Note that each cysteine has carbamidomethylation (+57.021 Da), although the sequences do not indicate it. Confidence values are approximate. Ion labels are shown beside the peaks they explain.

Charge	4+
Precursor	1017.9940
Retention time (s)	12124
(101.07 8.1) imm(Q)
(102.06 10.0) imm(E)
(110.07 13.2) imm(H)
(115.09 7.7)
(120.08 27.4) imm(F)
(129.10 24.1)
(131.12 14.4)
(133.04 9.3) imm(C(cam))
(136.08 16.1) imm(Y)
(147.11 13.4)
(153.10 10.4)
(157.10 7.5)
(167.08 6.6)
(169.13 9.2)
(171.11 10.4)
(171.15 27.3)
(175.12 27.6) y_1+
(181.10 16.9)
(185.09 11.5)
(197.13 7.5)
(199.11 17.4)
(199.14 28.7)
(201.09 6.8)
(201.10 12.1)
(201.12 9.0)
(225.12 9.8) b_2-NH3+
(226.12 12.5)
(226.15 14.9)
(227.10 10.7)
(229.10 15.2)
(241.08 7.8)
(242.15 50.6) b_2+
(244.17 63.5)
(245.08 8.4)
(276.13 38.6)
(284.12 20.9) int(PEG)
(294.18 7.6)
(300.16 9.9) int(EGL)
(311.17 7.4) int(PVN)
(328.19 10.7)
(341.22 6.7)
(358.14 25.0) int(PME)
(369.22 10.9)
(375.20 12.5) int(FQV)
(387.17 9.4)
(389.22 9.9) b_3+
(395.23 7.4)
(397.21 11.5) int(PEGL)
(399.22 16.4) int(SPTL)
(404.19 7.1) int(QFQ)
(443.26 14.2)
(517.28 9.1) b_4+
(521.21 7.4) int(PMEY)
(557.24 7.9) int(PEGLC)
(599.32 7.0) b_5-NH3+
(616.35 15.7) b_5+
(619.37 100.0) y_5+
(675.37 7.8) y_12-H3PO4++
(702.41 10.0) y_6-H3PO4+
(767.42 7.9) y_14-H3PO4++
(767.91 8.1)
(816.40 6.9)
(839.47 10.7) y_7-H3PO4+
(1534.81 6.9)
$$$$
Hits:
1. LQFQVPEGLCASSPTLTSPMEYPSPVNSLHT(ph)PPLHR at M+1, 0.85
Elemental formula: C177H276N47O57PS2; Calculated monoisotopic mass: 4066.9322 Da; Matched intensity: 49%; From protein: Protein-tyrosine kinase 2-beta (PTK2B, Q14289); Taxon: Homo sapiens; Precursor neutral mass: 4067.947 Da (M+1 peak)

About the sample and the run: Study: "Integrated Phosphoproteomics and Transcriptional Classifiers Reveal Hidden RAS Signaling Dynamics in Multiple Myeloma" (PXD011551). Species sampled: Homo sapiens. Protease: trypsin. Setup: Q Exactive Plus, HCD.